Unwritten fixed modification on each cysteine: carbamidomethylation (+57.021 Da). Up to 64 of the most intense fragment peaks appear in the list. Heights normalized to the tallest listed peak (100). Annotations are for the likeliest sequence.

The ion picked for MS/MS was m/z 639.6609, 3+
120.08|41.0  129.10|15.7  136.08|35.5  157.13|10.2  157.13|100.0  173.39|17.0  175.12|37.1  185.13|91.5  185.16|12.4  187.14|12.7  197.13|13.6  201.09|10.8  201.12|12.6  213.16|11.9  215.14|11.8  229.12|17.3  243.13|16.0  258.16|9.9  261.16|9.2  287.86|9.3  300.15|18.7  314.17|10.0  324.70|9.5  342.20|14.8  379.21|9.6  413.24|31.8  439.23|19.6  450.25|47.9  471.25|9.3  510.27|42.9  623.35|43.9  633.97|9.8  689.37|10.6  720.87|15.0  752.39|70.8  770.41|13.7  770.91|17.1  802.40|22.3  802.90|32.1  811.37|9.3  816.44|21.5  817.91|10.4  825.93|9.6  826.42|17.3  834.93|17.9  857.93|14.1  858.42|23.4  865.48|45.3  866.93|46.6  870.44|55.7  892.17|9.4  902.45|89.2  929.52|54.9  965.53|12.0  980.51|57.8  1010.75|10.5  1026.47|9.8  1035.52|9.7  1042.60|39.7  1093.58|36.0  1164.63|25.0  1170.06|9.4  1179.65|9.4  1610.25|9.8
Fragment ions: 120.08 imm F, 136.08 imm Y, 157.13 a2, 175.12 y1, 185.13 b2, 201.09 int AE, 314.17 b3, 379.21 y3, 450.25 y4, 720.87 y13^2, 770.41 y14-64^2, 770.91 y14-64^2 13C, 802.40 y14^2, 802.90 y14^2 13C, 811.37 b7-64, 816.44 y8, 834.93 y15-64^2, 857.93 y15-18^2, 858.42 y15-17^2, 866.93 y15^2, 870.44 y16-64^2, 902.45 y16^2, 929.52 y9, 1042.60 y10
Best candidate: IAEYM(+15.99)NHLID(-18.01)IGVAGFR (prob. 80%); alternatively none of these (prob. 20%)
Precursor neutral mass: 1915.961 Da

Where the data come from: The sample: organism: human gut microbiota; material: fecal microbes (stool). The protein sample was treated with trypsin for digestion. Spectra from Orbitrap Fusion, fragmentation method HCD.